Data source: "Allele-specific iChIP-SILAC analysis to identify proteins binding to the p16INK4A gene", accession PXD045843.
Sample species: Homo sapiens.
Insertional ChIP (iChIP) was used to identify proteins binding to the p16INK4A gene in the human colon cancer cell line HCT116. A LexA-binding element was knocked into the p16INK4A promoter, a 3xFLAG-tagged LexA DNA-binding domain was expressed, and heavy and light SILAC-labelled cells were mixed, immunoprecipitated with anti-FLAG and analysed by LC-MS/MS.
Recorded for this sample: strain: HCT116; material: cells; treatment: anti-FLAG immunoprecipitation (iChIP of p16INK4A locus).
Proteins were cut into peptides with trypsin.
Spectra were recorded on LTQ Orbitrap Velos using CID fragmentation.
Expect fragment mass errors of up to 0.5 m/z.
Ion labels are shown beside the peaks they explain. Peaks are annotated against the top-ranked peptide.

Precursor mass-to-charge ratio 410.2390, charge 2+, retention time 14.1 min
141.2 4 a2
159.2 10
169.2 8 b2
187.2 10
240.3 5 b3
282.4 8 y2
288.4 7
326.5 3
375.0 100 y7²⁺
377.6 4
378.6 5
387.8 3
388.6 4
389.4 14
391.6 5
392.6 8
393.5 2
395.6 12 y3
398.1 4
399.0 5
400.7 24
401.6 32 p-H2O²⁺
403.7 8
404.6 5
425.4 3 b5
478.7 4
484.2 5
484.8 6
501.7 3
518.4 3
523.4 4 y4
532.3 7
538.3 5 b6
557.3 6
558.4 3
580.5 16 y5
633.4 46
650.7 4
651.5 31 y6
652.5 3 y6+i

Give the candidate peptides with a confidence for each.
APAGQLPR(+10)
Confidence in the match: confident

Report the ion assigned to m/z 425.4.
At m/z 425.4 the ion is b5, which denotes the first 5 residues (APAGQ), charge 1+.

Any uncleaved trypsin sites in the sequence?
The peptide contains none.